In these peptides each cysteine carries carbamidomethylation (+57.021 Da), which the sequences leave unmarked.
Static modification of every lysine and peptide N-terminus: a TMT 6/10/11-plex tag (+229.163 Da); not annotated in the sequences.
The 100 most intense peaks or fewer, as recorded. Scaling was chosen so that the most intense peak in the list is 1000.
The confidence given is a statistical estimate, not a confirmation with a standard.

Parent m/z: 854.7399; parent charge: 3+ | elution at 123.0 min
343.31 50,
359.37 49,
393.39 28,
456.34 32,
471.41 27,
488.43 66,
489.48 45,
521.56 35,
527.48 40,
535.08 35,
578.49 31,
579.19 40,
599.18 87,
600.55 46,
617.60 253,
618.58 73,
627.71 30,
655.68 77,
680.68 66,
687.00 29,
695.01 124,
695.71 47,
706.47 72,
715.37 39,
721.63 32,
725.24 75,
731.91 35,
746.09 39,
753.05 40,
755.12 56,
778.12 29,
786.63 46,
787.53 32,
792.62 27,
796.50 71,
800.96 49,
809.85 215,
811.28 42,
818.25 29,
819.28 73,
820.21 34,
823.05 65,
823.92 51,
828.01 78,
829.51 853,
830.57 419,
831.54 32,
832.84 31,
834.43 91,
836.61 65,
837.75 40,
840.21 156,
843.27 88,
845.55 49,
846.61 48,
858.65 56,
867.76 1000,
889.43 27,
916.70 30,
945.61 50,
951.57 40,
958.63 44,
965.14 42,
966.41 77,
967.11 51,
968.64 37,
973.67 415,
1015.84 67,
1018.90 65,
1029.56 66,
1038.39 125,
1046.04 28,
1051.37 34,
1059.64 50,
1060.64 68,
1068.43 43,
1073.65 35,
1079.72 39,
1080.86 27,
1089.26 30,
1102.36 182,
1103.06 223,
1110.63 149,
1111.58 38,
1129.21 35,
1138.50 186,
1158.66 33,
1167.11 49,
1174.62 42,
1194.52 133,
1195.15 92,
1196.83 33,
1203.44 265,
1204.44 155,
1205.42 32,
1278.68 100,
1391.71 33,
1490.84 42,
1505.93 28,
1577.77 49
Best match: ILAQMTGTEYMQDPDEEALR + a sodium ion in place of a proton (+21.982 Da) (site open) (high, 90%)
Measured neutral mass: 2561.198 Da
Fragment ions:
- b13++, 867.76
- y7, 829.51
- y7 isotope, 830.57
- b15++, 973.67
- y10, 1203.44
- y5, 617.60
- y13++ or b12++, 809.85
- b18++, 1138.50
- y10 isotope, 1204.44
- y19++, 1110.63
- b19++, 1194.52
- b16++, 1038.39
- b9++, 599.18
- b4, 655.68
- y5 isotope, 618.58
- y4, 488.43
- b1, 343.31
- y3, 359.37
- b5, 786.63
- b11, 1490.84
- b3, 527.48
- b9, 1196.83
- b2, 456.34

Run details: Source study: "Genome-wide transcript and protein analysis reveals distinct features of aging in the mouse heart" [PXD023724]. The sample comes from Mus musculus. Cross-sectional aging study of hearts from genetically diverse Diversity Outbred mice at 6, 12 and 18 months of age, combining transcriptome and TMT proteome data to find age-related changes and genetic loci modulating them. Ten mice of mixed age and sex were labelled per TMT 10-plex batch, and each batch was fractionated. Conditions of this sample: strain: Diversity Outbred; material: heart; mixed in run: 10 mice of ages 6, 12 and 18 months, both sexes. Digested with trypsin. Data were collected with CID fragmentation on Orbitrap Fusion. Fragment masses are of low resolution, good to about 0.5 m/z.